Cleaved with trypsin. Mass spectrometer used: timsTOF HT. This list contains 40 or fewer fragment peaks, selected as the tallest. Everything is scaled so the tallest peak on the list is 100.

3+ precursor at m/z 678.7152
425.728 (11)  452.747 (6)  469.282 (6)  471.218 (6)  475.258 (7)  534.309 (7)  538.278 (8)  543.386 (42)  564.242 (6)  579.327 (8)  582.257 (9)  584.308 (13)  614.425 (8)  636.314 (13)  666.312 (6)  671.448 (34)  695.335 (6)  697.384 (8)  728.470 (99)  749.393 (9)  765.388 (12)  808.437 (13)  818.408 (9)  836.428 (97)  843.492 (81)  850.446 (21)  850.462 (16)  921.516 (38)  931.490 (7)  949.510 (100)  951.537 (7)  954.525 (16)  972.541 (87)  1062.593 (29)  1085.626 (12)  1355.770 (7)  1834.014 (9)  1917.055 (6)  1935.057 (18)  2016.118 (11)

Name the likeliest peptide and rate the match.
VTLQHGEALLEDGGAGLILK
Match confidence: 0.99

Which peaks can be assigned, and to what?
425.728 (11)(none)  452.747 (6)(none)  469.282 (6)(none)  471.218 (6)(none)  475.258 (7)(b9^2)  534.309 (7)(y11-18^2)  538.278 (8)(none)  543.386 (42)(y5)  564.242 (6)(none)  579.327 (8)(b5)  582.257 (9)(none)  584.308 (13)(none)  614.425 (8)(y6)  636.314 (13)(none)  666.312 (6)(none)  671.448 (34)(y7)  695.335 (6)(none)  697.384 (8)(none)  728.470 (99)(y8)  749.393 (9)(none)  765.388 (12)(b7)  808.437 (13)(a8)  818.408 (9)(b8-18)  836.428 (97)(b8)  843.492 (81)(y9)  850.446 (21)(none)  850.462 (16)(none)  921.516 (38)(a9)  931.490 (7)(b9-18)  949.510 (100)(b9)  951.537 (7)(none)  954.525 (16)(y10-18)  972.541 (87)(y10)  1062.593 (29)(b10)  1085.626 (12)(y11)  1355.770 (7)(none)  1834.014 (9)(y18)  1917.055 (6)(y19-18)  1935.057 (18)(y19)  2016.118 (11)(none)

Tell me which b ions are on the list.
b5, b7, b8, b9 and b10.

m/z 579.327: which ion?
Identity of m/z 579.327: b5 - the first 5 residues (VTLQH), charge 1+.